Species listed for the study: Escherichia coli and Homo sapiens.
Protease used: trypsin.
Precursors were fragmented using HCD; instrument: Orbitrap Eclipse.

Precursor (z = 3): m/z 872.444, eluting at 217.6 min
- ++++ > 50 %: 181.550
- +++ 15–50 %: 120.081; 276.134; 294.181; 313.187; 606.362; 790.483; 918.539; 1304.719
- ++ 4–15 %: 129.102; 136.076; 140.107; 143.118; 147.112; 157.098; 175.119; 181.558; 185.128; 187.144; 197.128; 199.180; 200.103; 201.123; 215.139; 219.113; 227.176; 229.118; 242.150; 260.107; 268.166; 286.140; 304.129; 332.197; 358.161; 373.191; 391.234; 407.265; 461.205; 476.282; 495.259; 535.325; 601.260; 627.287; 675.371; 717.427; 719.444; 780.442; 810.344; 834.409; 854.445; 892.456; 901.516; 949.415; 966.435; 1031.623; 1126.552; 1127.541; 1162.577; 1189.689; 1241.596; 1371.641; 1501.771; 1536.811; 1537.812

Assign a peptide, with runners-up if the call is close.
SSFQTMQGVITMDGTLQALAQIFK, probability 99%

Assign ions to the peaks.
Imm-F 120.08
y_1-H2O 129.10
y_1 147.11
y_4²⁺ 268.17
y_2 294.18
b_3-H2O 304.13
int(LQA) 313.19
y_3 407.27
int(ITMD) 461.21
y_4 535.33
y_5 606.36
y_6 719.44
y_7 790.48
b_7 810.34
y_8-NH3 901.52
y_8 918.54
b_9-NH3 949.42
b_9 966.44
y_9 1031.62
y_11 1189.69
y_12 1304.72
y_14 1536.81
y_14 M+1 1537.81

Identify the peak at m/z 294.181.
What appears at m/z 294.181 is y_2, namely the last 2 residues (FK), charge 1+.

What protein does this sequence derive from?
Tubulin-specific chaperone D (TBCD, Q9BTW9, Homo sapiens), residues 239 to 262.

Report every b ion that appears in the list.
b7 and b9.